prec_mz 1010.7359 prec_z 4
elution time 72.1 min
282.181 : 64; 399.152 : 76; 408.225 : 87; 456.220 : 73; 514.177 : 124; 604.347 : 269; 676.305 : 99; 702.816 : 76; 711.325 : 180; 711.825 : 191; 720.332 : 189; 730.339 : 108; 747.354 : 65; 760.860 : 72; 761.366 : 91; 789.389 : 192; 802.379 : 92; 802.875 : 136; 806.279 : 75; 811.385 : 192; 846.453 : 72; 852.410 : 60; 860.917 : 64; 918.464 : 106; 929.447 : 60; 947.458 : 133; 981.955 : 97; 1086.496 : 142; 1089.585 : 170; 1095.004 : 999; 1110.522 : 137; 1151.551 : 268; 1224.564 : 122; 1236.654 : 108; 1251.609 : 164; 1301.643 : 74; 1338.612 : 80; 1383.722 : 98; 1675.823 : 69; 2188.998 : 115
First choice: SRPDGYLGTYNNTVTVIPEGDDYEFFGWNKPVFNK (99%)
Chemical formula: C186H263N45O57 | Monoisotopic mass: 4038.9064 Da | Precursor error: +2.0 ppm | Matched intensity: 85% | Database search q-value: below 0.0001 | Neutral mass: 4038.914 Da
Matched peaks:
- int(PEGD), 399.152
- y3, 408.225
- b4, 456.220
- int(PEGDD), 514.177
- y5, 604.347
- b6, 676.305
- b13-H2O++, 711.325
- b13-NH3++, 711.825
- b13++, 720.332
- y18+++, 730.339
- b14-H2O++, 760.860
- b14-H2O++ iso1, 761.366
- b7, 789.389
- b15-H2O++, 811.385
- b16-H2O++, 860.917
- b9-H2O, 929.447
- b9, 947.458
- y16++, 981.955
- y18-NH3++, 1086.496
- y9, 1089.585
- y18++, 1095.004
- b10, 1110.522
- y19++, 1151.551
- b11, 1224.564
- y10, 1236.654
- y21++, 1251.609
- b12, 1338.612
- y11, 1383.722
- y13, 1675.823
- y18, 2188.998

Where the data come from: The biological source of the sample is Maribacter sp. MAR_2009_72. Sample details: strain: MAR_2009_72 (DSM 29384); material: cells; medium: HaHa_100V with 0.3 g/L casamino acids; treatment: galactose; dose: 2 g/L; time: harvest at OD600 0.25. Proteolysis: trypsin. Which instrument and fragmentation? Q Exactive HF and HCD.